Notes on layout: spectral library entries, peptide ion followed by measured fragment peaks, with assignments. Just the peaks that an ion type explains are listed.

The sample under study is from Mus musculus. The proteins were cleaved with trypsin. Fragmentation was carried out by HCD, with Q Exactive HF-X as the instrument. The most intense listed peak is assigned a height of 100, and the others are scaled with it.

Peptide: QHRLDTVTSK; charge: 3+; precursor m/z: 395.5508
[84.045,14] immonium Q-NH3
[84.081,95] immonium K-NH3
[86.097,24] immonium L/I
[88.040,4] immonium D
[110.072,28] immonium H
[129.103,100] y1-H2O
[130.087,44] y1-NH3
[147.113,44] y1
[216.134,9] y2-H2O
[234.145,25] y2
[249.098,13] b2-NH3
[317.159,31] b5-NH3^2
[335.194,31] y3
[389.548,45] p-H2O^3
[405.199,13] b3-NH3
[519.771,4] b9^2
[528.794,6] y9^2
[535.310,8] b4
[633.311,16] b5-NH3
[650.336,4] b5
[734.362,16] b6-NH3
[832.448,2] b7-H2O
[833.429,5] b7-NH3
Estimated probability: 99%